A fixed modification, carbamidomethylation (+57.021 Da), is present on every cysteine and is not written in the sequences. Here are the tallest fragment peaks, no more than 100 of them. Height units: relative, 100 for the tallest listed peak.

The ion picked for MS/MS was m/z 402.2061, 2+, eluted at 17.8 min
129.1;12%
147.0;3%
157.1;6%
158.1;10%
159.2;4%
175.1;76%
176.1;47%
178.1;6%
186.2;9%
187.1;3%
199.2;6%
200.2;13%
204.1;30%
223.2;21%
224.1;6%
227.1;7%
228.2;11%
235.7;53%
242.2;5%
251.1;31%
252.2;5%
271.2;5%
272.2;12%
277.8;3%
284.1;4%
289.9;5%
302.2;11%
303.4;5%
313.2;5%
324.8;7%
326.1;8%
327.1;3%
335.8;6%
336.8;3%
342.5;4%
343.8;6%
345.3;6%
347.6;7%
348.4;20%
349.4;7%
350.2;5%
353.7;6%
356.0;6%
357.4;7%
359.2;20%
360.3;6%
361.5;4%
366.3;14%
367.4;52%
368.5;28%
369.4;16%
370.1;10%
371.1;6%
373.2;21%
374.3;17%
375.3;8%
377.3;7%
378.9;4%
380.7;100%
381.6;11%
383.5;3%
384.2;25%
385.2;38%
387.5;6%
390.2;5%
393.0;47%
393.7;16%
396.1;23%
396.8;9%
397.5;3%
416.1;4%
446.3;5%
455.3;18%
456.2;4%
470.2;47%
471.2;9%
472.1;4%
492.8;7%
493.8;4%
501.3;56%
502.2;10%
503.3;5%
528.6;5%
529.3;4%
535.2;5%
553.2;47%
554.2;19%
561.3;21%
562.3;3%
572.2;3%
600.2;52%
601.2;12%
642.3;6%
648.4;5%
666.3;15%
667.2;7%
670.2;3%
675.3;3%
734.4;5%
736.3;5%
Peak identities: 147.0 [y1]; 204.1 [y2]; 390.2 [y4]; 553.2 [y5]; 666.3 [y6]; 251.1 [b2]; 600.2 [b5]; 129.1 [y1-H2O]; 373.2 [y4-NH3]; 535.2 [y5-H2O]; 396.1 [b3-H2O]; 223.2 [a2]; 393.0 [precursor-H2O 2+]; 554.2 [y5 isotope]; 601.2 [b5 isotope]; 667.2 [y6 isotope]
Match: HIYGEGK (0.98)
Modifications: none
Calculated monoisotopic mass: 802.3974 Da
Matched intensity: 25%
Backbone bonds with an ion: 5 of 6
Source protein: Putative lipopolysaccharide heptosyltransferase 4 (waaU, P27242)

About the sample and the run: organism=Escherichia coli. The study asks how formylation or acetylation of initiator methionines affects their oxidation and their enzymatic reduction by methionine sulfoxide reductases. These two runs appear to be in vitro assays of a formylated MobB N-terminal substrate reduced by MsrA or by MsrB. Conditions of this sample: method: C18 nanoLC, Orbitrap Fusion Lumos, positive mode, DDA CID. Proteolytic enzyme: trypsin. Fragmentation by CID. Fragment tolerance: 0.5 m/z.